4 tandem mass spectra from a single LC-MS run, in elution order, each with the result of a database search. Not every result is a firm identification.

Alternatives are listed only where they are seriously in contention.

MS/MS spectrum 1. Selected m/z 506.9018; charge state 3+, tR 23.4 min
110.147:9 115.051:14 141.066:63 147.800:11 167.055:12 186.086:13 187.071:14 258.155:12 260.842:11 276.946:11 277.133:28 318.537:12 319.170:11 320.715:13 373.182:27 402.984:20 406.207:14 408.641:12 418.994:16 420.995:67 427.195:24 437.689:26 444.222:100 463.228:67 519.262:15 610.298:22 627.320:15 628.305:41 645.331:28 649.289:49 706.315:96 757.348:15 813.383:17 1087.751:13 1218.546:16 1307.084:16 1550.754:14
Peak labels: -
Proposed peptide: no reliable match

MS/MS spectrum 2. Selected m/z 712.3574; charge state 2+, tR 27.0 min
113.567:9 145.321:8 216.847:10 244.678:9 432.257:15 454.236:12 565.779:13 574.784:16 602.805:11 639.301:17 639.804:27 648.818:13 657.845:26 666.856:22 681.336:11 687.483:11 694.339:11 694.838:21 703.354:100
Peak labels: -
Proposed peptide: no confident match

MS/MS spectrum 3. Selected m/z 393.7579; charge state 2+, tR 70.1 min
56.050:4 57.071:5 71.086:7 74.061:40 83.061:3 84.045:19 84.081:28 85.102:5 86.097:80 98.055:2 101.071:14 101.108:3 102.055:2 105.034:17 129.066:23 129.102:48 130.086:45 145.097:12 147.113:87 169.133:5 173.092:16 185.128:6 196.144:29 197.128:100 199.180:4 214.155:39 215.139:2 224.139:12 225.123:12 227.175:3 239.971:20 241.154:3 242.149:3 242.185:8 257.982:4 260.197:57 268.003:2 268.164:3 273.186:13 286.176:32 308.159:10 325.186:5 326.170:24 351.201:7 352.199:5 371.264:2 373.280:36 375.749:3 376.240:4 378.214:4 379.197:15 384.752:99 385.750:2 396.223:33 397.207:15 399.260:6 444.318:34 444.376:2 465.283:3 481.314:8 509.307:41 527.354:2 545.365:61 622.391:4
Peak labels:
- Imm-T, 74.061
- Imm-Q-NH3, 84.045
- Imm-K-NH3, 84.081
- Imm-L/I, 86.097
- a1, 101.071
- Imm-K, 101.108
- y1-H2O, 129.102
- y1-NH3, 130.086
- internal-TA-CO, 145.097
- y1, 147.113
- internal-TA, 173.092
- internal-AL, 185.128
- internal-IT-H2O, 197.128
- internal-LL-CO, 199.180
- a2, 214.155
- internal-IT, 215.139
- b2-H2O, 224.139
- b2-NH3, 225.123
- internal-LL, 227.175
- b2, 242.149
- y2-H2O, 242.185
- y2, 260.197
- internal-ITA-H2O, 268.164
- y5++, 273.186
- internal-ITA, 286.176
- b3-H2O, 325.186
- b3-NH3, 326.170
- y3, 373.280
- p-H2O++, 384.752
- b4-H2O, 396.223
- b4-NH3, 397.207
- internal-ITAL, 399.260
- y4, 444.318
- b5-H2O, 509.307
- y5-H2O, 527.354
- y5, 545.365
- b6-H2O, 622.391
Proposed peptide: QITALLK 90%
Mass error: +0.2 ppm

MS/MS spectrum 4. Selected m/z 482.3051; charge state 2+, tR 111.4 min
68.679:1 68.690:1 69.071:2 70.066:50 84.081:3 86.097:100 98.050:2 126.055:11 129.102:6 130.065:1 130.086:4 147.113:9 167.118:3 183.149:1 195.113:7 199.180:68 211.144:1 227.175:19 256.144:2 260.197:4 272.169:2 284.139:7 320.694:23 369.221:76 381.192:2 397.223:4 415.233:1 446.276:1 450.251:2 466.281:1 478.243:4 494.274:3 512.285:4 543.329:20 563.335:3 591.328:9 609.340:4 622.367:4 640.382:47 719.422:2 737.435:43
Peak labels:
- Imm-P, 70.066
- Imm-K-NH3, 84.081
- Imm-L/I, 86.097
- y1-H2O, 129.102
- y1-NH3, 130.086
- y1, 147.113
- internal-PP-CO, 167.118
- internal-LP-CO, 183.149
- internal-PP, 195.113
- a2, 199.180
- internal-LP, 211.144
- b2, 227.175
- internal-PW-CO, 256.144
- y2, 260.197
- y4++, 272.169
- internal-PW, 284.139
- y5++, 320.694
- y6++, 369.221
- internal-PPW, 381.192
- internal-PWL, 397.223
- y3, 446.276
- internal-PPPW, 478.243
- internal-PPWL, 494.274
- y4, 543.329
- internal-PPPWL, 591.328
- y5, 640.382
- y6, 737.435
Proposed peptide: ILPPPWLK 95%
Mass error: +0.3 ppm

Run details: Sample origin: Arabidopsis thaliana. SDS-PAGE band excised, reduced (DTT), alkylated (iodoacetamide), in-gel trypsin digest; nanoLC C18 (Easy-nLC 1000) coupled to Q Exactive Plus, positive mode, DDA top10 HCD. Experimental condition: extract: in-gel trypsin digest. The digesting enzyme was trypsin.